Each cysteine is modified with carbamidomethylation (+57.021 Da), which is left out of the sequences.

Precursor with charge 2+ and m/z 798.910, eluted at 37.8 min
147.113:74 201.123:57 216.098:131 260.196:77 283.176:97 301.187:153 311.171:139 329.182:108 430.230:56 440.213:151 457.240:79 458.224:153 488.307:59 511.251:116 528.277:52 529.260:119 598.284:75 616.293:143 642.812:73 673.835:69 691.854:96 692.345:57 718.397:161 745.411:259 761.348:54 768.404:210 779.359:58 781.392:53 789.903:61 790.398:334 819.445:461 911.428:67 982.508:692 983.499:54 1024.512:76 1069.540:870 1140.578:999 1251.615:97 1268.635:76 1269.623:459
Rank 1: AGSLQASYTTEDLIK, secure, 99%
Modifications: none; Formula: C69H113N17O26; Calculated mass: 1595.8043 Da; Intensity explained: 71%; Bond coverage: 10 of 14; Measured neutral mass: 1595.805 Da
Fragment matches: y1 147.113, int(SL) 201.123, b3 216.098, y2 260.196, a4 301.187, b4-H2O 311.171, b4 329.182, b5-NH3 440.213, b5 457.240, y4 488.307, b6-NH3 511.251, b6 528.277, b7-NH3 598.284, y6 718.397, b8-NH3 761.348, precursor-H2O(2+) 789.903, precursor-NH3(2+) 790.398, y7 819.445, y8 982.508, y9 1069.540, y10 1140.578, y11-NH3 1251.615, y11 1268.635

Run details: Fragmented using HCD. Sample: chemically synthesised peptides.